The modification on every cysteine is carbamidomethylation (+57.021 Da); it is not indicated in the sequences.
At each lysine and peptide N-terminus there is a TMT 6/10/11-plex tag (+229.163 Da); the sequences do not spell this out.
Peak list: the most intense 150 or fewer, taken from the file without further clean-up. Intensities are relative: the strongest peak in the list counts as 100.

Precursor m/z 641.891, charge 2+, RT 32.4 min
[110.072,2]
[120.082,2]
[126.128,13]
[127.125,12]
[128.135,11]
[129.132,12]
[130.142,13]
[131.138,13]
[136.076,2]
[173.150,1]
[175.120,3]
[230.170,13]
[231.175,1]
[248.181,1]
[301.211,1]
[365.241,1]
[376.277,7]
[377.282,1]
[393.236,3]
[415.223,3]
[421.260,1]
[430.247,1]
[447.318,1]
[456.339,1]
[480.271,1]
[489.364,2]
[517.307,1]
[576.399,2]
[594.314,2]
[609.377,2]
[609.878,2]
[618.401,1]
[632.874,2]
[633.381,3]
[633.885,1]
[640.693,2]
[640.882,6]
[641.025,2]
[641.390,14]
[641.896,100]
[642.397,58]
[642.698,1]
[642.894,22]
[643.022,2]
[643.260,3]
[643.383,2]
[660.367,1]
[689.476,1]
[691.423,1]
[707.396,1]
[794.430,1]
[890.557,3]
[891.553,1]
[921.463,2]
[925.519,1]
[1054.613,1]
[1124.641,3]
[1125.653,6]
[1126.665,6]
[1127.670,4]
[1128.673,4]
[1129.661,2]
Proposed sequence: YSNLSLK - 99%
Modifications: only the fixed ones | Molecular formula: C53[13C]8H101N11[15N]2O16 | Calculated monoisotopic mass: 1281.7698 Da | Share of listed intensity explained: 77% | Backbone bonds with an ion: 6 of 6 | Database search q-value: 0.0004 | Organism: Mus musculus | Order not fixed by the main ion series: none
Interpreted peaks:
reporter: 126.128
reporter: 127.125
reporter: 128.135
reporter: 129.132
reporter: 130.142
reporter: 131.138
Y immonium: 136.076
tag ion: 230.170
tag ion 13C: 231.175
a1: 365.241
y1: 376.277
y1 13C: 377.282
b1: 393.236
b2: 480.271
y2: 489.364
y3: 576.399
b3: 594.314
precursor-NH3^2: 633.381
precursor-NH3^2 13C: 633.885
precursor^2: 641.896
precursor^2 13C: 642.397
precursor^2 13C2: 642.894
y4: 689.476
b4: 707.396
b5: 794.430
y6: 890.557
y6 13C: 891.553

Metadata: Biological source: Mus musculus. Conditions of this sample: material: brain; tmt mix: wobbler and wild type; fraction: 5. Proteins were digested with trypsin. Data acquired on Q Exactive.